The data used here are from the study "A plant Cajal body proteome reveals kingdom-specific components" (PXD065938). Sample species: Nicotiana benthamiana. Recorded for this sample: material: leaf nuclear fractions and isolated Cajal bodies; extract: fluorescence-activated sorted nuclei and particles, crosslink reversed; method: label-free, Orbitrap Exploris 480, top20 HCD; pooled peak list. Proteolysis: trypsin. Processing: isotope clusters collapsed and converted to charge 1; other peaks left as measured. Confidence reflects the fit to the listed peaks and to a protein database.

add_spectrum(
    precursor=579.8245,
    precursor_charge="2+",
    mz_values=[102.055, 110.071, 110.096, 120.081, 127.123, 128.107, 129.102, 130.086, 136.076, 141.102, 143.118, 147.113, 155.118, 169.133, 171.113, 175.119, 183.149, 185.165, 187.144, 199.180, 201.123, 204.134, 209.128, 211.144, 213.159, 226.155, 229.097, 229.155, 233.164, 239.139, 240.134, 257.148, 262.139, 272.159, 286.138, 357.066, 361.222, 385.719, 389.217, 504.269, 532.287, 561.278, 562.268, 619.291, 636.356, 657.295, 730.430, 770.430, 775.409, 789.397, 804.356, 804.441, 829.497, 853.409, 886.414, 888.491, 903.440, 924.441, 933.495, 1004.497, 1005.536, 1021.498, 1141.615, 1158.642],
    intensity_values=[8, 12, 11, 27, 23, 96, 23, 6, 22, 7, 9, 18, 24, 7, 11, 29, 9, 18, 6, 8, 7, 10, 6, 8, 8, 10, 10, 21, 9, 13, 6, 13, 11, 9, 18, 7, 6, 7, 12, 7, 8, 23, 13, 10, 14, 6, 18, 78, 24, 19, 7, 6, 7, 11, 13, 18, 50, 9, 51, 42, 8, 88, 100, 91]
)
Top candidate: [+26.0157]-KAYPQAWIR
Match probability: 35%
Precursor neutral mass: 1157.634 Da
Assigned peaks: {"127.12": "a1+", "136.08": "immonium Y", "155.12": "b1+", "175.12": "y1+", "209.13": "b2-NH3+", "226.16": "b2+", "361.22": "a3+", "385.72": "y6++", "389.22": "b3+", "770.43": "y6+", "933.50": "y7+", "1158.64": "parent+"}